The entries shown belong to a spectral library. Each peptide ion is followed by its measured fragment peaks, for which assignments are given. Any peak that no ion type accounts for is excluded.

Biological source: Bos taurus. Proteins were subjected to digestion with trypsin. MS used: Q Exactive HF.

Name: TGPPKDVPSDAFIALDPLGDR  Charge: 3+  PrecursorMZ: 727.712
157.134 5 internal IA-CO
171.114 4 internal LG
175.119 17 y1
185.092 3 internal PS
185.129 4 internal IA
197.129 6 internal VP
233.166 5 internal FI-CO
261.160 3 internal FI
279.156 4 y5^2
300.120 5 internal PSD
300.156 3 internal ALD
323.210 3 internal PPK
383.193 3 internal DPLG
497.746 19 b10^2
524.262 5 b11-H2O^2
533.263 34 b11^2
540.278 3 y5-NH3
557.304 100 y5
596.303 4 b6
597.796 3 b12-H2O^2
606.796 13 b12^2
663.343 3 b13^2
672.329 25 y6
695.371 13 b7
785.414 32 y7
856.449 50 y8
969.535 20 y9
1065.520 35 b11
1116.615 4 y10
1212.588 22 b12
How sure: 99%